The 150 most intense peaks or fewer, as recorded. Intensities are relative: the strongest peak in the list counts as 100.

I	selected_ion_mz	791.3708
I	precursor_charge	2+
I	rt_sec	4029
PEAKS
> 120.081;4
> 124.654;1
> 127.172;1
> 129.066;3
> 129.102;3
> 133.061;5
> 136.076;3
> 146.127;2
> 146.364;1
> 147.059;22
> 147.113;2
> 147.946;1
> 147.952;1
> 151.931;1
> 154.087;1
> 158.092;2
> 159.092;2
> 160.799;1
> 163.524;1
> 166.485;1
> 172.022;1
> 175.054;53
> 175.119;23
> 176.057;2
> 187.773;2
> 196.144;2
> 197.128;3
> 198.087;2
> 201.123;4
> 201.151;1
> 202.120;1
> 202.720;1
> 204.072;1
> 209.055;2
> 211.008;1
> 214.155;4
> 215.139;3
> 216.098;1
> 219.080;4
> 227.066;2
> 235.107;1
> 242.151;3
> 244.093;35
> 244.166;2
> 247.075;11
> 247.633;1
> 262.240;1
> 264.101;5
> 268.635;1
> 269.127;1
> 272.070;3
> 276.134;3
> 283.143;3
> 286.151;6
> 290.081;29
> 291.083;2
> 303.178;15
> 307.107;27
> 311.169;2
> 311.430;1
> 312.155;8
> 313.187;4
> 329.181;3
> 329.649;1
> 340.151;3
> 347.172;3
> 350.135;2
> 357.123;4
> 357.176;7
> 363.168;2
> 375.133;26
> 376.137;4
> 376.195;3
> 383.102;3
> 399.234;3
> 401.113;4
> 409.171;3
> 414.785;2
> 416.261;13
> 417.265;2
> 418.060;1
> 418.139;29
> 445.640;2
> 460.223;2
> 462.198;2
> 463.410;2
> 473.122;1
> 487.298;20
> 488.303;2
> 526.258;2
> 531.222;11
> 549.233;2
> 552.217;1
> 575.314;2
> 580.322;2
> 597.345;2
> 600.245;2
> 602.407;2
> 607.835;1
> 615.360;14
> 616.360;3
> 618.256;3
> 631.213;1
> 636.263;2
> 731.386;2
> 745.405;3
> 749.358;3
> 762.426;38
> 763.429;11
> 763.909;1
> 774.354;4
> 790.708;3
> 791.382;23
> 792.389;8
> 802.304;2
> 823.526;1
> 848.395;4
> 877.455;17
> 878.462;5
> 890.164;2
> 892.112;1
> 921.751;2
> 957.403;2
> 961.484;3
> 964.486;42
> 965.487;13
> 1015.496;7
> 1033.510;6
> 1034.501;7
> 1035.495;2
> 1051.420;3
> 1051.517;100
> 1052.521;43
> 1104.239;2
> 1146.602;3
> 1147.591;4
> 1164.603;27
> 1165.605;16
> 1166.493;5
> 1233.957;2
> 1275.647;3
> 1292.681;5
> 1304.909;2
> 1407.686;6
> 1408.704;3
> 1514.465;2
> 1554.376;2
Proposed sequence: (+43.01)-MDQLSSDFQALQR
Conf.: 0.99
Modified residues: carbamylation on the N-terminus | Elemental formula: C65H104N20O24S | Bond coverage: 12 of 12 | Protein match: Nesprin-3 (SYNE3, Q6ZMZ3) | Precursor neutral mass: 1580.727 Da | Residues the ladder does not order: none
Peak assignments:
y9	1051.52
b1	175.05
y9 13C	1052.52
y8	964.49
y6	762.43
DQ internal	244.09
b2	290.08
b3	418.14
y10	1164.60
y1	175.12
a1	147.06
y4	487.30
y7	877.46
y10 13C	1165.61
y2	303.18
y5	615.36
y8 13C	965.49
y3	416.26
b4	531.22
y6 13C	763.43
DQL internal	357.18
y12	1407.69
y9-H2O	1033.51
y2-NH3	286.15
y7 13C	878.46
b3-NH3	401.11
LS internal	201.12
imm(F)	120.08
QAL internal	313.19
QL-CO internal	214.16
FQ internal	276.13
y3-NH3	399.23
QLS internal	329.18
b2-H2O	272.07
QL internal	242.15
y5 13C	616.36
b5	618.26
y6-NH3	745.41
FQA internal	347.17
b5-H2O	600.25
b7-H2O	802.30
SDF internal	350.14
b2 13C	291.08
y4 13C	488.30
y1-NH3	158.09
QLS-H2O internal	311.17
b1 13C	176.06
y9^2	526.26
DFQA internal	462.20
y3 13C	417.27
DQ-CO internal	216.10

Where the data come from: The analysed material came from Homo sapiens. Recorded for this sample: clinical group: histologically normal; time: adult; material: monocytes; extract: basic reversed-phase peptide fractionation; method: basic reversed-phase fractionation, LTQ Orbitrap Elite; fraction: 10. The digesting enzyme was trypsin. The fragmentation method was HCD.